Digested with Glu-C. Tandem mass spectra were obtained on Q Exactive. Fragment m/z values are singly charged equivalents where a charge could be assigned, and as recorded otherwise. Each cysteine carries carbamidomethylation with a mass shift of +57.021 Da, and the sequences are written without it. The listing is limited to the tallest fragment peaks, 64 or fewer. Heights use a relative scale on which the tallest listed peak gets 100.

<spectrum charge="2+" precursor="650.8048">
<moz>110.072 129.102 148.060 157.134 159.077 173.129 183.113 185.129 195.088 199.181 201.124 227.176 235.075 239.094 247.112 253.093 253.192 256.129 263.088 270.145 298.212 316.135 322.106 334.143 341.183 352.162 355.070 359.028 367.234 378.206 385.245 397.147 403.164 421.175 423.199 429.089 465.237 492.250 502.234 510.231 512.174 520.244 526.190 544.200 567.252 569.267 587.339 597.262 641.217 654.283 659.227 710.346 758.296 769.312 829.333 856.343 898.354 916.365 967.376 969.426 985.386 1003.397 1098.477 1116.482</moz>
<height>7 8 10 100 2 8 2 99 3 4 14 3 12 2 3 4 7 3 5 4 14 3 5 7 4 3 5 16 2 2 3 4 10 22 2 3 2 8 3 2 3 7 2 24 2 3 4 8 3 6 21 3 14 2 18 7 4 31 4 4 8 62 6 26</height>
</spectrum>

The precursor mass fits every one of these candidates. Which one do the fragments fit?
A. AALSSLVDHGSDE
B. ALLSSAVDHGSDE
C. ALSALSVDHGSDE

B, ALLSSAVDHGSDE. The b and y ions that match come to 5 for A, 12 for B and 7 for C.

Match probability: 99%
Matched peaks: 157.134 a2; 185.129 b2; 1003.397 y10; 916.365 y9; 1116.482 y11; 544.200 y5; 659.227 y6; 829.333 y8; 298.212 b3; 758.296 y7; 201.124 internal LS; 148.060 y1; 985.386 y10-H2O; 173.129 internal LS-CO; 110.072 Imm-H; 1098.477 y11-H2O; 263.088 y2; 253.093 internal DH; 199.181 internal LL-CO; 397.147 internal DHGS; 898.354 y9-H2O; 641.217 y6-H2O; 195.088 internal HG; 227.176 internal LL; 385.245 b4; 352.162 internal VDH; 526.190 y5-H2O; 423.199 internal AVDH; 183.113 internal LS-H2O; 367.234 b4-H2O; 159.077 internal SA